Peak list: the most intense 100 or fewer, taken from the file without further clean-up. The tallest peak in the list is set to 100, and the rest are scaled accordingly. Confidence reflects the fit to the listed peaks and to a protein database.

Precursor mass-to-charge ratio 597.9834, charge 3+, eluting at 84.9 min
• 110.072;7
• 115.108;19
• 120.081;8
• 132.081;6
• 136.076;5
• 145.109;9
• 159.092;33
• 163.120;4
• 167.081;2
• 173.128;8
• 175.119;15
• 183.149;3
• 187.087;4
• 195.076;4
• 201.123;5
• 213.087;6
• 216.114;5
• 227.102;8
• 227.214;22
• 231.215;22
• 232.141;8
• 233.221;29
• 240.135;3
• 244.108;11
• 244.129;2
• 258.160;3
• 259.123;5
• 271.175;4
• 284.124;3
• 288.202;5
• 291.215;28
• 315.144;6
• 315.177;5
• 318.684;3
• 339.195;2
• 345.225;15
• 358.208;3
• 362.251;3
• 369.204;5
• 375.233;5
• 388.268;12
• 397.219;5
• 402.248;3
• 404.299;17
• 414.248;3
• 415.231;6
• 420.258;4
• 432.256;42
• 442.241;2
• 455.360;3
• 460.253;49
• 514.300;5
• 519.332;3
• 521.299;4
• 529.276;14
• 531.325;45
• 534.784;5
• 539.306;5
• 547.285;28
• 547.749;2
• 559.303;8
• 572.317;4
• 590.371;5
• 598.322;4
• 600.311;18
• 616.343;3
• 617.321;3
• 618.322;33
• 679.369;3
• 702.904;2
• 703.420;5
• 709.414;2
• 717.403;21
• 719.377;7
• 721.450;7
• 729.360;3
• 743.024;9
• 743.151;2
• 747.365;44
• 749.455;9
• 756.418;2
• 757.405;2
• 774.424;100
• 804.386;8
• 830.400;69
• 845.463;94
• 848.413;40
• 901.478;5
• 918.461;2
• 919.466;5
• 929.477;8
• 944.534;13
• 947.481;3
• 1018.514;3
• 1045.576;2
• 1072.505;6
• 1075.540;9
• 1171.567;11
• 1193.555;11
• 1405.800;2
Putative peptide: [+144.1021]-SLN[+0.9840]SAETVAGWVGSIR (99%)
Modified residues: an iTRAQ 4-plex tag on the N-terminus and deamidation on N3
Chemical formula: C75[13C]3H126N21[15N]O26
Mass error: -0.1 ppm
Explained intensity: 69%
Backbone bonds with an ion: 15 of 15
From protein: Tyrosine--tRNA ligase (tyrS, Q5FAF7)
Residues: 87-102
Protein's organism: Neisseria gonorrhoeae
Stretches of unproven order: none
Assignments: 115.108 is tag reporter; 145.109 is tag ion; 159.092 is imm(W); 173.128 is int. TV-CO; 175.119 is y1; 201.123 is int. TV; 216.114 is int. GW-CO; 232.141 is b1; 244.108 is int. GW; 244.129 is int. VGS; 271.175 is y2-NH3; 288.202 is y2; 315.144 is int. AGW; 345.225 is b2; 358.208 is y3-NH3; 375.233 is y3; 414.248 is y4-H2O; 415.231 is y4-NH3; 432.256 is y4; 442.241 is b3-H2O; 460.253 is b3; 514.300 is y5-NH3; 529.276 is b4-H2O; 531.325 is y5; 547.285 is b4; 600.311 is b5-H2O; 618.322 is b5; 717.403 is y6; 729.360 is b6-H2O; 747.365 is b6; 756.418 is y7-H2O; 757.405 is y7-NH3; 774.424 is y7; 830.400 is b7-H2O; 845.463 is y8; 848.413 is b7; 929.477 is b8-H2O; 944.534 is y9; 947.481 is b8; 1018.514 is b9; 1045.576 is y10; 1075.540 is b10

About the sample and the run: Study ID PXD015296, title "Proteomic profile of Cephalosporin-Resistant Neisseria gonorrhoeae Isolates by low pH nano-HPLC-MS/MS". Species: Neisseria gonorrhoeae. Sample details: material: cells; medium: GC agar; time: 20 h growth; extract: whole-cell lysate, tryptic peptides; itraq channels: reference strain ATCC 49226 (114) and three cephalosporin-resistant clinical isolates (115, 116, 117). Protein digestion was performed with trypsin. Mass spectrometer used: Q Exactive.